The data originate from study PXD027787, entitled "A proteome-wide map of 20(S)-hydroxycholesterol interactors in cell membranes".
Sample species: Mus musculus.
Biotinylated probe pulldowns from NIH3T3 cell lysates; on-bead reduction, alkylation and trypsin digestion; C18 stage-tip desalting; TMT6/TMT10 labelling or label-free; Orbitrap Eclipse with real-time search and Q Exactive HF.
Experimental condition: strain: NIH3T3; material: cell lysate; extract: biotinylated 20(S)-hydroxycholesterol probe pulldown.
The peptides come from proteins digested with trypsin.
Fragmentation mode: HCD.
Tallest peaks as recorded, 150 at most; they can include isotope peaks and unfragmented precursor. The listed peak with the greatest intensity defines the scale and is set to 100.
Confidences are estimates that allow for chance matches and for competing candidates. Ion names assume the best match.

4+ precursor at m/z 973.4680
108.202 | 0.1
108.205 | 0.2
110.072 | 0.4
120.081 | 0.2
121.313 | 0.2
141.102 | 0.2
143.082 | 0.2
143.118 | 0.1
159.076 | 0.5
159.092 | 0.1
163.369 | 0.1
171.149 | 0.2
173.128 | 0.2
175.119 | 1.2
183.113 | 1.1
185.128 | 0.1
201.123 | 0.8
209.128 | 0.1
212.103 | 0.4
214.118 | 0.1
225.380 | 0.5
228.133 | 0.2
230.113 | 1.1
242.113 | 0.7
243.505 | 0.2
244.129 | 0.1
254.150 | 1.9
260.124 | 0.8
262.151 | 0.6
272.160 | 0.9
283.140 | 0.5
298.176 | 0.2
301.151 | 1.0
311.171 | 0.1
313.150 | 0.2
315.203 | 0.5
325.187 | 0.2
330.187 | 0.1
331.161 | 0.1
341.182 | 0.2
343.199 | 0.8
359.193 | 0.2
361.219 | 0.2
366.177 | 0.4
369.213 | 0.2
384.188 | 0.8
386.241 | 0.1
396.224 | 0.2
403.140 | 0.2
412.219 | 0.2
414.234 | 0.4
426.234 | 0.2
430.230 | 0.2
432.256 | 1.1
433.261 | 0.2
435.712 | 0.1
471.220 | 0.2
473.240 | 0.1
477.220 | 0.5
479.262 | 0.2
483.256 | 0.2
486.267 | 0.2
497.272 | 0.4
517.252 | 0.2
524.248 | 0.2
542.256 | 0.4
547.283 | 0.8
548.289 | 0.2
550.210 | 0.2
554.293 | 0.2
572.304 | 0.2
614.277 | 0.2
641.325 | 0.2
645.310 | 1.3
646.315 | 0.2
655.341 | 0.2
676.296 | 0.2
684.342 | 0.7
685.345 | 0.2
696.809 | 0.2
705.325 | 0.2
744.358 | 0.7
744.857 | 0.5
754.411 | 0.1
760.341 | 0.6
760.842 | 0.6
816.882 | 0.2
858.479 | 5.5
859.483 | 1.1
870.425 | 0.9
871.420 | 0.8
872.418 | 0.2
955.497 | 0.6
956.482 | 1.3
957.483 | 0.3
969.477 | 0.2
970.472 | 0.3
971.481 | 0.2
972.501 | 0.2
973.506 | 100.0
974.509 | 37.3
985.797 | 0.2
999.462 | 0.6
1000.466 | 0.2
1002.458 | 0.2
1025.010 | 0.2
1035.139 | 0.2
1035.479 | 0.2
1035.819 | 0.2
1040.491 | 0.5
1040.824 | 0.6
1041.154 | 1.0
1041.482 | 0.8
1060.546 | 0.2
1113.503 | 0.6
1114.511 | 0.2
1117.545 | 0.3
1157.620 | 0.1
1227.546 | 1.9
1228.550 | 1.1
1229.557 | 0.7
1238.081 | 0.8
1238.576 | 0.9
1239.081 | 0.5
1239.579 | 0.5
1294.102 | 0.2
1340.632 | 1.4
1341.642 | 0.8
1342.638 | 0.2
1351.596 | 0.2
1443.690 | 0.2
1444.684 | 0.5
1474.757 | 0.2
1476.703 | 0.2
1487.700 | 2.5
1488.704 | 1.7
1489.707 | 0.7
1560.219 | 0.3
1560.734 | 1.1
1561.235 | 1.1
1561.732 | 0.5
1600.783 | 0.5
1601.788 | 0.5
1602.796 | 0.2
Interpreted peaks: y1 = 175.119; y2 = 262.151; y3 = 361.219; y4 = 432.256; y5 = 547.283; y6 = 684.342; y7 = 870.425; y7^2+ = 435.712; y8 = 999.462; y9 = 1113.503; y10 = 1227.546; y10^2+ = 614.277; y11 = 1340.632; y12 = 1487.700; y12^2+ = 744.358; y13 = 1600.783; y20^2+ = 1238.081; y26^2+ = 1560.219; y26^3+ = 1040.491; b2 = 201.123; b3 = 272.160; b4 = 343.199; b5 = 414.234; b2-H2O = 183.113; b3-H2O = 254.150; b4-H2O = 325.187; b5-H2O = 396.224; b6-H2O = 497.272; b8-H2O = 655.341; b9-H2O = 754.411; a2 = 173.128; a4 = 315.203; a5 = 386.241; internal AA = 143.082; internal SA = 159.076; internal PN = 212.103; internal AAA = 214.118; internal IN = 228.133; internal SAA = 230.113; internal ATS-H2O = 242.113; internal AAT = 244.129; internal ATS = 260.124; internal APN = 283.140; internal SAAA = 301.151; internal AATS = 331.161; internal TSAV = 359.193; internal C[Carbamidomethyl]NQ = 403.140; internal INNE = 471.220; internal PEVF = 473.240; internal PNHQ = 477.220; internal PAPNH = 517.252; internal FC[Carbamidomethyl]NQ = 550.210; internal PAPNHQ = 645.310; immonium H = 110.072; immonium F = 120.081; immonium W = 159.092; y4 13C = 433.261; y5 13C = 548.289; internal PAPNHQ 13C = 646.315; y6 13C = 685.345; y12^2+ 13C = 744.857; y8 13C = 1000.466; y26^3+ 13C = 1040.824; y26^3+ 13C2 = 1041.154; y26^3+ 13C3 = 1041.482; y9 13C = 1114.511; y10 13C = 1228.550; y10 13C2 = 1229.557; y20^2+ 13C = 1238.576; y20^2+ 13C2 = 1239.081; y20^2+ 13C3 = 1239.579; y11 13C = 1341.642; y11 13C2 = 1342.638; y12 13C = 1488.704; y12 13C2 = 1489.707; y13 13C = 1601.788; y13 13C2 = 1602.796
Suggested sequence: LSAAATSAVPAPNHQPEVFC[Carbamidomethyl]NQIFINNEWHDAVSR
How sure: secure
Modified residues: carbamidomethylation on C20
Formula: C171H256N50O53S
Precursor mass error: -4.3 ppm
Cleavages seen: 19 of 34
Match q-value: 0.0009
Protein's organism: Mus musculus
Measured neutral mass: 3889.843 Da
Order not shown by the fragments: L1-S2, T6-V9, P10-Q15, P16-Q22